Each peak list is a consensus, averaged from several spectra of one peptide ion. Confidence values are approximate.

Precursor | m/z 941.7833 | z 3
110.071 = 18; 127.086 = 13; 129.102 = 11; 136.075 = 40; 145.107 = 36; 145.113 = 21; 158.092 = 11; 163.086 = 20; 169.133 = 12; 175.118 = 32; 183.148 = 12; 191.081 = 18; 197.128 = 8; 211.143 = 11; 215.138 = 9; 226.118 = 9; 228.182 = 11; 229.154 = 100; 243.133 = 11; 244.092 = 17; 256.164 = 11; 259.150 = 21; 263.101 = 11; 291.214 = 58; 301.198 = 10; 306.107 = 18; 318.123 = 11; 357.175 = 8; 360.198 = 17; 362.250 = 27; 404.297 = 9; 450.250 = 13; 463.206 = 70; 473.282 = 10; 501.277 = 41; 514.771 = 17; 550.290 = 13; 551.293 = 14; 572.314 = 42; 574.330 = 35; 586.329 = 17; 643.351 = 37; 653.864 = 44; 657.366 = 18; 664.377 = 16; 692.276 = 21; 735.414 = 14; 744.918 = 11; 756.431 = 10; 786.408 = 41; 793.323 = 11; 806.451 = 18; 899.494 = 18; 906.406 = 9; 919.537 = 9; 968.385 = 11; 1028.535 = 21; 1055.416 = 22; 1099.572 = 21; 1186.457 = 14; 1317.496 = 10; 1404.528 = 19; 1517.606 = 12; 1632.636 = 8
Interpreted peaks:
m/z 175.118: y1+ +R
m/z 463.206: y3+ +QC[Carbamidomethyl]
m/z 692.276: y5+ +ND
m/z 968.385: y7+ +FE
m/z 1055.416: y8+ +S
m/z 1186.457: y9+ +M
m/z 1317.496: y10+ +M
m/z 1404.528: y11+ +S
m/z 1517.606: y12+ +I
m/z 1632.636: y13+ +D
m/z 259.150: b1+ +[iTRAQ4plex]-N
m/z 501.277: b3+ +EL
m/z 572.314: b4+ +A
m/z 643.351: b5+ +A
m/z 756.431: b6+ +L
m/z 653.864: b9++ +YK[iTRAQ4plex]D
m/z 158.092: y1-NH3+
m/z 318.123: y2-NH3+
m/z 744.918: b11-H2O++
m/z 360.198: a2+
m/z 473.282: a3+
m/z 215.138: int(EL-CO)
m/z 243.133: int(EL)
m/z 244.092: int(EN)
m/z 256.164: int(LAA)
m/z 551.293: int(YK[iTRAQ4plex]D)
m/z 664.377: int(LYK[iTRAQ4plex]D)
m/z 136.075: imm. Y
m/z 145.107: intact tag
Candidate peptides:
1. [iTRAQ4plex]-NELAALYK[iTRAQ4plex]DISMMSFENDQC[Carbamidomethyl]R (high)
PTMs: an iTRAQ 4-plex tag on the N-terminus, an iTRAQ 4-plex tag on K8 and carbamidomethylation on C20
Calculated mass: 2822.3281 Da
Explained intensity: 48%
Bonds covered: 15 of 20
Order not fixed by the main ion series: E2-L3, Y7-K8, F15-E16, N17-D18, Q19-C20

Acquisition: This sample is of Plasmodium falciparum origin. MS2 fragmentation method: HCD.